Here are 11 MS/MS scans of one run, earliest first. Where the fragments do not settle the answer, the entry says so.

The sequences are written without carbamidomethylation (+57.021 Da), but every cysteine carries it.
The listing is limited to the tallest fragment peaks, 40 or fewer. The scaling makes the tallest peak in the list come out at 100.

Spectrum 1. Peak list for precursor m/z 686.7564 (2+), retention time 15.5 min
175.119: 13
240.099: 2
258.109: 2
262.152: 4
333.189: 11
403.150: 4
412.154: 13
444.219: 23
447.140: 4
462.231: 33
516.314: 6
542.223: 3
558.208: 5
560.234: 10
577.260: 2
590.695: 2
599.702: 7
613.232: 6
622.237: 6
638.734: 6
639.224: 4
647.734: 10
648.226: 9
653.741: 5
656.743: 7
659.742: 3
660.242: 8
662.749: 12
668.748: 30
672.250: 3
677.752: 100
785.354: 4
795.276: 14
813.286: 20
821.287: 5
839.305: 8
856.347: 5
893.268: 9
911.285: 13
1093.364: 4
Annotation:
mz,ion
175.119,y1 +R
262.152,y2 +S
333.189,y3 +A
462.231,y4 +E
577.260,y5 +D
785.354,y7 +HA
558.208,y9++ +YE(ca)
622.237,y10++ +Q
258.109,b2 +EQ
911.285,b7
599.702,b10++ +EAS
444.219,y4-H2O
560.234,y5-NH3
613.232,y10-H2O++
240.099,b2-H2O
893.268,b7-H2O
447.140,b7-H2O++
1093.364,b9-H2O
590.695,b10-H2O++
677.752,precursor-H2O++
Peptide call: EQYEHADEASR + a calcium ion in place of two protons (+37.947 Da) (site open)
Est. probability: 0.90

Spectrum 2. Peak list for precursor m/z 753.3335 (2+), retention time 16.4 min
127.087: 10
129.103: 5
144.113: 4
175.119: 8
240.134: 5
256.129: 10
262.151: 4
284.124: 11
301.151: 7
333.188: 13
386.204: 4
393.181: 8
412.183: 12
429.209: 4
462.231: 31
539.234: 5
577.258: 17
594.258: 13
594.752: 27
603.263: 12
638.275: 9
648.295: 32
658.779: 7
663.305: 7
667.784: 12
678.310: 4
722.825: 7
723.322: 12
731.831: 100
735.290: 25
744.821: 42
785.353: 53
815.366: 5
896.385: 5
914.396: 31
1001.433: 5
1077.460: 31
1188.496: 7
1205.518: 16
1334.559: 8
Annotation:
mz,ion
175.119,y1 +R
262.151,y2 +S
333.188,y3 +A
462.231,y4 +E
577.258,y5 +D
648.295,y6 +A
785.353,y7 +H
393.181,y7++
914.396,y8 +E
1077.460,y9 +Y
539.234,y9++
1205.518,y10 +Q
603.263,y10++
1334.559,y11 +E
667.784,y11++
301.151,b2 +(carb)-KE
429.209,b3 +Q
896.385,y8-H2O
1188.496,y10-NH3
594.258,y10-H2O++
594.752,y10-NH3++
658.779,y11-H2O++
284.124,b2-NH3
412.183,b3-NH3
144.113,a1
744.821,precursor-NH3++
Peptide call: (carb)-KEQYEHADEASR
Est. probability: 0.70
Alternatives: K(carb)EQYEHADEASR (confidence 0.20)

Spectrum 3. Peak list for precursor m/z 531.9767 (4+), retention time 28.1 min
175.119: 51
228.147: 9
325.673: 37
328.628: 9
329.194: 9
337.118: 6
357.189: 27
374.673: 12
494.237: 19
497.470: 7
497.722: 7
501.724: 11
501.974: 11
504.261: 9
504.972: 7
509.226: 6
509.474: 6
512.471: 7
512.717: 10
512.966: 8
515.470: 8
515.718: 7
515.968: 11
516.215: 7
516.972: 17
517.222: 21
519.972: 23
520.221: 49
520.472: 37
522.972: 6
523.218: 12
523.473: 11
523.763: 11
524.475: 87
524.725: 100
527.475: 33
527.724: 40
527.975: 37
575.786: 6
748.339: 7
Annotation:
mz,ion
175.119,y1 +R
494.237,y4 +GFD
325.673,y5++ +R
575.786,y10++
228.147,b2 +RA
357.189,b3 +E
504.261,b4 +F
748.339,y6-NH3
374.673,y6-NH3++
329.194,a3
527.475,precursor-H2O++++
527.724,precursor-NH3++++
527.975,precursor-NH3++++ M+1
Peptide call: RAEFSGECSNLADRGFDR plus a calcium ion in place of two protons (+37.947 Da), site not determined
Est. probability: 0.40

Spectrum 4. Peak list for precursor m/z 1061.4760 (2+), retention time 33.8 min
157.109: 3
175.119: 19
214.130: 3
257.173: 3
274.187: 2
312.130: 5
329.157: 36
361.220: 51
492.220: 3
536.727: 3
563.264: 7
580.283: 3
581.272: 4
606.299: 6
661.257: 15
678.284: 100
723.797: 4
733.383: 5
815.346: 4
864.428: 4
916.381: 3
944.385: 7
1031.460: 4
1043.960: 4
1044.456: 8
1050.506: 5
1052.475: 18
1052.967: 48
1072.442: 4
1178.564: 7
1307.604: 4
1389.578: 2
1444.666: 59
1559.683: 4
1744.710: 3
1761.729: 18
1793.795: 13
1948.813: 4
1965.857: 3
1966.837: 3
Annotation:
mz,ion
175.119,y1 +R
274.187,y2 +V
361.220,y3 +S
733.383,y7
864.428,y8 +M
1050.506,y9 +W
1178.564,y10 +Q
1307.604,y11 +Q(deam)
1444.666,y12 +H
1793.795,y15 +YAD
1965.857,y17 +GD
214.130,b2 +RG
329.157,b3 +D
492.220,b4 +Y
678.284,b6 +AD
815.346,b7 +H
944.385,b8 +Q(deam)
1072.442,b9 +Q
536.727,b9++
1389.578,b11 +WM
723.797,b12++ +G
1559.683,b13 +L
1761.729,b15 +SD
157.109,y1-H2O
581.272,y10-NH3++
1948.813,y17-NH3
312.130,b3-NH3
661.257,b6-NH3
1744.710,b15-NH3
1044.456,a9
1052.475,precursor-H2O++
1052.967,precursor-NH3++
Peptide call: RGDYADHQ(deam)QWMGLSDSVR
Est. probability: 0.99
Error: +1.9 ppm; Explained intensity: 93%; Cleavages seen: 15 of 17; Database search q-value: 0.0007

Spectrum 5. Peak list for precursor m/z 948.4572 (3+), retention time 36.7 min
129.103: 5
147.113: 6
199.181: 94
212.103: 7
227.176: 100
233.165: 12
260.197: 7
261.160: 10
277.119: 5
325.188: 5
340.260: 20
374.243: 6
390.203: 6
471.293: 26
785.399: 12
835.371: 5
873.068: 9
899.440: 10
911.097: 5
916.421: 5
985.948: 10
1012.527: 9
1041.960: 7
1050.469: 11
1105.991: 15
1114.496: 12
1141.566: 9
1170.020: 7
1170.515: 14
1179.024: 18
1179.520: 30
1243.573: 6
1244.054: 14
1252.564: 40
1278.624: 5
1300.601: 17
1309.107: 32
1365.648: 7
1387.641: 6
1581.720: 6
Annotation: -
Peptide call: unidentified

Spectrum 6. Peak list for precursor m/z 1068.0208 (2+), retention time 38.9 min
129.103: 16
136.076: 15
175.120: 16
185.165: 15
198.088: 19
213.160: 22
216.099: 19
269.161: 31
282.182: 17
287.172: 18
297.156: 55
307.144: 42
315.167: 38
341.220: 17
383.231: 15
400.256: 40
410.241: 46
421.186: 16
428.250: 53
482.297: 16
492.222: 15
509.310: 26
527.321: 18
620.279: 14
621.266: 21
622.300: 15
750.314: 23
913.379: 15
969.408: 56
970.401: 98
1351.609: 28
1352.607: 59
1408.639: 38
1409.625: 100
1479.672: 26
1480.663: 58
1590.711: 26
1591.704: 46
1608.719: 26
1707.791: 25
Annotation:
mz,ion
307.144,y2 +CK
421.186,y3 +N
492.222,y4 +A
621.266,y5 +Q(deam)
750.314,y6 +E
913.379,y7 +Y
970.401,y8 +G
1352.607,y11 +PWV
1409.625,y12 +G
1480.663,y13 +A
1608.719,y14 +Q
1707.791,y15 +V
216.099,b3 +AGS
315.167,b4 +V
428.250,b5 +L
527.321,b6 +V
129.103,y1-H2O
1590.711,y14-H2O
1591.704,y14-NH3
198.088,b3-H2O
297.156,b4-H2O
410.241,b5-H2O
509.310,b6-H2O
287.172,a4
400.256,a5
185.165,internal VL-CO
213.160,internal VL
341.220,internal LVQ
136.076,Y immonium
Peptide call: AGSVLVQAGPWVGYEQ(deam)ANCK
Est. probability: 0.98
Error: +5.5 ppm; Explained intensity: 78%; Cleavages seen: 14 of 19; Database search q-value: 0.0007

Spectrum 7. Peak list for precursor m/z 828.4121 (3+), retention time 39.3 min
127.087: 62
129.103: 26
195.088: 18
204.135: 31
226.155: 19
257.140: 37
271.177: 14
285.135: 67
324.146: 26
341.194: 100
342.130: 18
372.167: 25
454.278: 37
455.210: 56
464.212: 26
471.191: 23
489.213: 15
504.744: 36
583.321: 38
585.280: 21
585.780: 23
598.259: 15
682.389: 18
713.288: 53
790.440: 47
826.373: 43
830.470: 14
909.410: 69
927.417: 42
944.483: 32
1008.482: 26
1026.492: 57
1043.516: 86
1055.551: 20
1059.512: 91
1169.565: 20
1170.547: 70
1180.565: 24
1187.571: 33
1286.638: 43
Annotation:
mz,ion
204.135,y2 +GK
341.194,y3 +H
454.278,y4 +I
583.321,y5 +E
682.389,y6 +V
944.483,y8 +DF
1059.512,y9 +D
1187.571,y10 +Q
1286.638,y11 +V
285.135,b2 +HF
372.167,b3 +S
598.259,b5 +PE
713.288,b6 +D
826.373,b7 +L
927.417,b8 +T
464.212,b8++
1026.492,b9 +V
129.103,y1-H2O
1169.565,y10-H2O
1170.547,y10-NH3
585.280,y10-H2O++
585.780,y10-NH3++
909.410,b8-H2O
455.210,b8-H2O++
1008.482,b9-H2O
504.744,b9-H2O++
1180.565,b10-NH3
257.140,a2
195.088,internal HG
271.177,internal VK(carb)
342.130,internal PED
Peptide call: HFSPEDLTVK(carb)VQDDFVEIHGK
Est. probability: 0.90
Error: +0.7 ppm; Explained intensity: 80%; Cleavages seen: 16 of 20; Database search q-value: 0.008

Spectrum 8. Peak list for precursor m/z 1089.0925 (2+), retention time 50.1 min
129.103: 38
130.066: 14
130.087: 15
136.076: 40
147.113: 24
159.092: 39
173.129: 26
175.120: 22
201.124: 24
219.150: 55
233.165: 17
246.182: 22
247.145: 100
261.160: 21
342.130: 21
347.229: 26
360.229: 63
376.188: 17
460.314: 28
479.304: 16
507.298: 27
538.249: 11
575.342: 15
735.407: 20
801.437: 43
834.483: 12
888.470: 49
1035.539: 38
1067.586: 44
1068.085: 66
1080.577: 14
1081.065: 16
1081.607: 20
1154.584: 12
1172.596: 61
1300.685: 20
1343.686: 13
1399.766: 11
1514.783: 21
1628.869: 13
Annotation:
mz,ion
147.113,y1 +K
246.182,y2 +V
347.229,y3 +T
460.314,y4 +L
575.342,y5 +D
801.437,y7 +PE
888.470,y8 +S
1035.539,y9 +F
1172.596,y10 +H
247.145,b2 +FV
360.229,b3 +I
507.298,b4 +F
735.407,b6 +LD
834.483,b7 +V
129.103,y1-H2O
130.087,y1-NH3
1154.584,y10-H2O
219.150,a2
479.304,a4
1080.577,precursor-NH3++
173.129,internal TV-CO
201.124,internal TV
233.165,internal IF-CO
261.160,internal IF
342.130,internal PED
376.188,internal FLD
Peptide call: FVIFLDVK(carb)HFSPEDLTVK
Est. probability: 0.90
Error: +6.2 ppm; Explained intensity: 70%; Cleavages seen: 14 of 17; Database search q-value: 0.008

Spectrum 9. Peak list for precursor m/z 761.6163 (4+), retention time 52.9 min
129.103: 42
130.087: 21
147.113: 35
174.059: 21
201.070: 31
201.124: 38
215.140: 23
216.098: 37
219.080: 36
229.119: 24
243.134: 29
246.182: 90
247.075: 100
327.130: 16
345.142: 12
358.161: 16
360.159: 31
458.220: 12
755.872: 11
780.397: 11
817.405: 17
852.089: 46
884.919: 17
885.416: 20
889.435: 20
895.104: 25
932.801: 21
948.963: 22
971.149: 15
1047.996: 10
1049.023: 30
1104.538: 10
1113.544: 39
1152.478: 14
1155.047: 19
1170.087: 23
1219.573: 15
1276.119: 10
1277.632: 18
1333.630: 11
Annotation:
mz,ion
147.113,y1 +K
246.182,y2 +V
755.872,y13++
884.919,y15++ +EE
948.963,y16++ +K
1049.023,y18++ +SL
1113.544,y19++ +E
1170.087,y20++ +I
780.397,y20+++
1277.632,y22++ +SQ
852.089,y22+++
895.104,y23+++ +E
932.801,y24+++ +L
971.149,y25+++ +D
247.075,b2 +MD
360.159,b3 +L
129.103,y1-H2O
130.087,y1-NH3
1104.538,y19-H2O++
1333.630,y23-NH3++
219.080,a2
201.124,internal SL
215.140,internal LE-CO
216.098,internal SQ
229.119,internal DL
243.134,internal LE
327.130,internal ESQ-H2O
345.142,internal ESQ
358.161,internal DLE
885.416,y15++ M+1
Peptide call: MDLESQIESLKEELGSLSRN(deam)YEEDVK isolated at M+1
Est. probability: 0.90
Explained intensity: 84%; Cleavages seen: 12 of 25

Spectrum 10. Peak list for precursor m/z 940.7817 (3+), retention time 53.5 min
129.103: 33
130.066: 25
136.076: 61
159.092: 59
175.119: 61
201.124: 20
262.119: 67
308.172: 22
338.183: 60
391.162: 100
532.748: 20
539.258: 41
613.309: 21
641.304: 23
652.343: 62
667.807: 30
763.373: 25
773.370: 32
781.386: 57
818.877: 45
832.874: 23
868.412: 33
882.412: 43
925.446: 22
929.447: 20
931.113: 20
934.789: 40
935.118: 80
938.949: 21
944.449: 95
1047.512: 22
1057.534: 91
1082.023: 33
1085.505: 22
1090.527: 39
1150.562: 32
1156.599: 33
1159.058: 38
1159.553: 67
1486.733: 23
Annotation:
mz,ion
175.119,y1 +R
338.183,y2 +Y
539.258,y4 +SN
652.343,y5 +L
781.386,y6 +E
944.449,y7 +Y
1057.534,y8 +L
1156.599,y9 +V
1486.733,y12 +GSW
1090.527,y18++
1159.058,y19++ +H
262.119,b2 +FN
391.162,b3 +E
641.304,b5 +IH
667.807,b11++
832.874,b14++ +GSW
882.412,b15++ +V
938.949,b16++ +L
763.373,y6-H2O
613.309,a5
934.789,precursor-H2O+++
201.124,internal SL
136.076,Y immonium
159.092,W immonium
935.118,precursor-H2O+++ M+1
1159.553,y19++ M+1
Peptide call: FNEIHSLNVLEGSWVLYELSNYR with a calcium ion in place of two protons (+37.947 Da); the site is not settled
Est. probability: 0.90

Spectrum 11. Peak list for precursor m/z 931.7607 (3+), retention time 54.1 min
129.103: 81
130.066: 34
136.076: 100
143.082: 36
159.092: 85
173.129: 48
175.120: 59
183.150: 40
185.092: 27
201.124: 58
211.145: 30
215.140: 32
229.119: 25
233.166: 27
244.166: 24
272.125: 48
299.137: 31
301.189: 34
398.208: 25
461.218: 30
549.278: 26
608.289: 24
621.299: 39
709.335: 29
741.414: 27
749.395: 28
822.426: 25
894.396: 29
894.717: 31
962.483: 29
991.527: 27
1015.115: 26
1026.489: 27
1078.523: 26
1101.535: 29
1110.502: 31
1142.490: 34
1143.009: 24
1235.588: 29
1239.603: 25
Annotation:
mz,ion
244.166,y2 +PK
301.189,y3 +G
461.218,y4 +C
608.289,y5 +F
709.335,y6 +T
822.426,y7 +L
1026.489,y9 +GM(ox)
211.145,b2 +LP
129.103,y1-H2O
962.483,y9-CH4SO
183.150,a2
Peptide call: LPSNVDQSALSCSLSADGM(ox)LTFCGPK with a sodium ion in place of a proton (+21.982 Da); the site is not settled
Est. probability: 0.40

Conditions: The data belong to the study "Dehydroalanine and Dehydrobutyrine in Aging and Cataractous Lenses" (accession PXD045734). Sample: Homo sapiens. Lens regions homogenized and split into water-soluble, urea-soluble and urea-insoluble fractions; reduced, alkylated, trypsin-digested, STAGE-tip cleaned; nanoLC C18 90-min gradient, Q Exactive Plus, data-dependent HCD MS/MS. Experimental condition: material: lens fiber cells; extract: urea-soluble fraction. Digest: trypsin. Fragmented using HCD.